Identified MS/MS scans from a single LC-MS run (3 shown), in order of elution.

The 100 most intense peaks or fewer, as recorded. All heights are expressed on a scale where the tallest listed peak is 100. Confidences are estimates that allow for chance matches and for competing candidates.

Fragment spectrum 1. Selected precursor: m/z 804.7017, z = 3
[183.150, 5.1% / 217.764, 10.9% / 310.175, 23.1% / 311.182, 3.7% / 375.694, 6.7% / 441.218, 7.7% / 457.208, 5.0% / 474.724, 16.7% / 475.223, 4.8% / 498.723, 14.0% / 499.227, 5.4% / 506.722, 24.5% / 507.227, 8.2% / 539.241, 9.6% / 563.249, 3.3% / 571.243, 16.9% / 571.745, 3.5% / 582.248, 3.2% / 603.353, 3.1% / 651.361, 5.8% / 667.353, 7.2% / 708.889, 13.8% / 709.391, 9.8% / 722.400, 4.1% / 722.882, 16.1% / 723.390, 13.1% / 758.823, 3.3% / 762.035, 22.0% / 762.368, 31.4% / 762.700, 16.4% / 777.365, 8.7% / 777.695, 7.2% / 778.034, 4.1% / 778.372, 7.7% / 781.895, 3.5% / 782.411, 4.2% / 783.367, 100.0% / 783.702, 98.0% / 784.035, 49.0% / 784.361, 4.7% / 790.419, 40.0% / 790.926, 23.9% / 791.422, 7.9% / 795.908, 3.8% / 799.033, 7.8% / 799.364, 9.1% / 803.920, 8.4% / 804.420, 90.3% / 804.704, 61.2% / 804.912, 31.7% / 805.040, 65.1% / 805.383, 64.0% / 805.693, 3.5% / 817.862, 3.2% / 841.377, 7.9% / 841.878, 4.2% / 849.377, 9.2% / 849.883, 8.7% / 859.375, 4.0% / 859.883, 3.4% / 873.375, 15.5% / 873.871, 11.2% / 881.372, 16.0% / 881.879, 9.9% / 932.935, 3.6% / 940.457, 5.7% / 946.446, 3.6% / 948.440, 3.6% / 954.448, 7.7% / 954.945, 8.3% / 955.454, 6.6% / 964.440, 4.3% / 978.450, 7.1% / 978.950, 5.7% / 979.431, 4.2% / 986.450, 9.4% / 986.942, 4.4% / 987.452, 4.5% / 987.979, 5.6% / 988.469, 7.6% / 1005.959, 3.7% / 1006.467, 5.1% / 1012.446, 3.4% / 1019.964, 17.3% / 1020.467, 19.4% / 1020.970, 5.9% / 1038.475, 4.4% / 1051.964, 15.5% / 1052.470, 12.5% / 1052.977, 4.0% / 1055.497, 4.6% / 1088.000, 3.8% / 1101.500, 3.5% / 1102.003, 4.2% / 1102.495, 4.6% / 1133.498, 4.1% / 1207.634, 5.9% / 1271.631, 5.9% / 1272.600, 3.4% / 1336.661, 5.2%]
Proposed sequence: RRGHNEM(+15.99)DEPMFTQPLM(+15.99)YK, 0.85; else RRGHNEM(+15.99)DEPM(+15.99)FTQPLMYK, 0.05; else RRGHNEMDEPM(+15.99)FTQPLM(+15.99)YK, 0.05
The fragments leave the site open.
What each peak is for the first candidate: y2+ (310.18) | y3+ (457.21) | y5+ (667.35) | y10+ (1271.63) | b6++ (375.69) | b8+ (1012.45) | b8++ (506.72) | b9++ (571.24) | b12++ (758.82) | b14++ (873.38) | b16++ (978.45) | b17++ (1051.96) | b18++ (1133.50) | y5-CH4SO+ (603.35) | y11-CH4SO+ (1336.66) | b8-CH4SO+ (948.44) | parent-CH4SO+++ (783.37) | parent-NH3+++ (799.03) | parent+++ (804.70) | y2+ isotope (311.18) | b8++ isotope (507.23) | b9++ isotope (571.75) | parent-CH4SO+++ isotope (783.70) | parent-CH4SO+++ 2nd isotope (784.04) | parent-NH3+++ isotope (799.36) | parent+++ isotope (805.04) | b14++ isotope (873.87) | b16++ isotope (978.95) | b17++ isotope (1052.47) | b17++ 2nd isotope (1052.98)

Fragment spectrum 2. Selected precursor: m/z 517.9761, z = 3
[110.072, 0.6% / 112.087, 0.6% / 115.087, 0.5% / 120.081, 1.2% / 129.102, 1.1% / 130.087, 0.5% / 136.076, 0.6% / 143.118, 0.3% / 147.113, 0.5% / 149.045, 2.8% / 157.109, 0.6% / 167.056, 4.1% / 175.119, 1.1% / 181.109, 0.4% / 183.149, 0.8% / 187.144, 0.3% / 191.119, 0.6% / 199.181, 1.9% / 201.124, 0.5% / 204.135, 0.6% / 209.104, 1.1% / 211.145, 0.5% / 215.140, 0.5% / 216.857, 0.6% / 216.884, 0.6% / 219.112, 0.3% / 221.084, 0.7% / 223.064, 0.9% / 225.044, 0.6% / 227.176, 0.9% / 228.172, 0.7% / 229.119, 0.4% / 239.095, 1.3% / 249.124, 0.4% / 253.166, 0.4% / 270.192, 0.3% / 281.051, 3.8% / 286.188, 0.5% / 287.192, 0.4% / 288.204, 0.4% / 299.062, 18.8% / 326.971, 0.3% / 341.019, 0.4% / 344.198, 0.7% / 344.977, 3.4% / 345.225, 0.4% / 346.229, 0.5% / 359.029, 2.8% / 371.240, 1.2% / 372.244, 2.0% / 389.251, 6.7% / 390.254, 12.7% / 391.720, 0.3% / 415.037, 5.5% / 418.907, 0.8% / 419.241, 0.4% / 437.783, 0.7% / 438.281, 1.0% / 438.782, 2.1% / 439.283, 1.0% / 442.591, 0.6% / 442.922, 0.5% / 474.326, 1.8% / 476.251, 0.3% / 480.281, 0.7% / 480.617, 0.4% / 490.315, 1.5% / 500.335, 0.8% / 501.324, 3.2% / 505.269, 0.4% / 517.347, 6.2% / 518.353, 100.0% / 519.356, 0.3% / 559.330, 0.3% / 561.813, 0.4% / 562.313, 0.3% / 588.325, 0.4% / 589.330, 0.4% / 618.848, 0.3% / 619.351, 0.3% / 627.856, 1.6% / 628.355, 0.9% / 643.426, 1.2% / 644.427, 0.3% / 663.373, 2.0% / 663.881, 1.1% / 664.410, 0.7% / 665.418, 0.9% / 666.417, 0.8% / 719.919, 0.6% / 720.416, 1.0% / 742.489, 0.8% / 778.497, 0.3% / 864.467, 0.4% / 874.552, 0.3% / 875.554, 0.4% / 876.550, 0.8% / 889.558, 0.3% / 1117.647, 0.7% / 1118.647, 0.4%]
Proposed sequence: ILAHNNFVGRLIGK, 0.90
What each peak is: y1+ (147.11) | y2+ (204.14) | y6+ (643.43) | y7+ (742.49) | y8+ (889.56) | y10+ (1117.65) | y10++ (559.33) | y11++ (627.86) | y11+++ (418.91) | y12++ (663.37) | y13++ (719.92) | y13+++ (480.28) | b2+ (227.18) | b10++ (561.81) | y1-H2O+ (129.10) | y1-NH3+ (130.09) | a2+ (199.18) | imm. H (110.07) | imm. R-NH3 (112.09) | imm. F (120.08) | y11+++ isotope (419.24) | y13+++ isotope (480.62) | b10++ isotope (562.31) | y11++ isotope (628.36) | y6+ isotope (644.43) | y12++ isotope (663.88) | y13++ isotope (720.42) | y10+ isotope (1118.65)

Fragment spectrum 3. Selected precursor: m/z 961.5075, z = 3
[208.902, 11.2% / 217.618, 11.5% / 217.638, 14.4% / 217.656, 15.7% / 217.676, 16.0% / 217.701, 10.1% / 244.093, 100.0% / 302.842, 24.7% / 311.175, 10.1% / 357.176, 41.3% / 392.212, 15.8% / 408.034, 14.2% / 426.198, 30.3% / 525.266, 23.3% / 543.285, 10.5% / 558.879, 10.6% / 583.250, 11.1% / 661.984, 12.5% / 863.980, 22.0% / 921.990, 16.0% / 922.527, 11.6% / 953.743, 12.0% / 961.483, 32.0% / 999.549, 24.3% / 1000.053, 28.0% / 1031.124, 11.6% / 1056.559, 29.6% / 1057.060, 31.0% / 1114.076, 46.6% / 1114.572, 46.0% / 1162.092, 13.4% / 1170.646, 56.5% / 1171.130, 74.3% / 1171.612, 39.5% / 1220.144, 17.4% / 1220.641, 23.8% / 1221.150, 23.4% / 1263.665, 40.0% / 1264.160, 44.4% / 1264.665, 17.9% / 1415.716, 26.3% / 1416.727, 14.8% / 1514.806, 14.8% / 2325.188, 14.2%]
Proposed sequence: DQLSVLDNGVDIVVGTPGRLDDLVSTGK, 0.90
What each peak is: y4+ (392.21) | y14+ (1415.72) | y15+ (1514.81) | y17++ (863.98) | y20++ (999.55) | y21++ (1056.56) | y22++ (1114.08) | y23++ (1170.65) | y24++ (1220.14) | y25++ (1263.67) | b2+ (244.09) | b3+ (357.18) | b5+ (543.29) | y23-NH3++ (1162.09) | b4-H2O+ (426.20) | b5-H2O+ (525.27) | y20++ isotope (1000.05) | y21++ isotope (1057.06) | y22++ isotope (1114.57) | y24++ isotope (1220.64) | y24++ 2nd isotope (1221.15) | y25++ isotope (1264.16) | y25++ 2nd isotope (1264.67) | y14+ isotope (1416.73)

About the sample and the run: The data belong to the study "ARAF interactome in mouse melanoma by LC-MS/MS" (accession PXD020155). Species sampled: Mus musculus. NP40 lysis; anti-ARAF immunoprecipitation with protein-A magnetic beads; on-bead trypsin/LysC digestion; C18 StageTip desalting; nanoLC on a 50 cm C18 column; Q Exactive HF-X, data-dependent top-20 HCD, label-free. Peptides were generated by digestion with trypsin. Mass spectrometer Q Exactive HF-X, fragmentation HCD.